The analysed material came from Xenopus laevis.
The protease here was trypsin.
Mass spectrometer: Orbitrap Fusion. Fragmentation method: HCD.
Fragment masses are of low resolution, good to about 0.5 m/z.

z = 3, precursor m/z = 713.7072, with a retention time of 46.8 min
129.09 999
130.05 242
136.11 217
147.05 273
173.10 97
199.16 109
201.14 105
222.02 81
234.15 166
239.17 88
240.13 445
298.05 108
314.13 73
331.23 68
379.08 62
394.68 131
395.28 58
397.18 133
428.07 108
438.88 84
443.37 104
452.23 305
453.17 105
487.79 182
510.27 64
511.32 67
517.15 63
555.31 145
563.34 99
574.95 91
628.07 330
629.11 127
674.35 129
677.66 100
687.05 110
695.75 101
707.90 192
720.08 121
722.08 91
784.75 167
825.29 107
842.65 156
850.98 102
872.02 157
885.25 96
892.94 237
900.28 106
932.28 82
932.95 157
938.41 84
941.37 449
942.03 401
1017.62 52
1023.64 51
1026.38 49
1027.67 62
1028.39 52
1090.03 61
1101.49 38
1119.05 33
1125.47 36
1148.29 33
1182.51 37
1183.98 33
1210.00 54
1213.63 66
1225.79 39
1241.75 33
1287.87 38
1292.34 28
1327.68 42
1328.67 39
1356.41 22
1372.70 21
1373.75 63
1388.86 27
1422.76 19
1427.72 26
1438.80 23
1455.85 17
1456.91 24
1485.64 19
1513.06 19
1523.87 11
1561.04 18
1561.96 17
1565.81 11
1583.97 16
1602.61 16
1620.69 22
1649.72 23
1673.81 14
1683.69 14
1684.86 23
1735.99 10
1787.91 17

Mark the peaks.
y1 +K: 147.05
y2 +S: 234.15
y3 +Y: 397.18
y3++: 199.16
y4 +I: 510.27
y10: 1213.63
y11 +N: 1327.68
y11+++: 443.37
y12 +Q: 1455.85
y13++ +L: 784.75
y14++ +D: 842.65
y15++ +T: 892.94
y16++ +P: 941.37
y16+++: 628.07
b15++: 872.02
y1-H2O: 129.09
y3-H2O: 379.08
y12-NH3: 1438.80
b2-H2O: 240.13
y16-NH3++ or y16-H2O++: 932.95
precursor-H2O+++: 707.90
Y immonium: 136.11
y11 isotope: 1328.67

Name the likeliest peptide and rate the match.
EKPTDLQNFGLRTEIYSK
Certainty: 0.99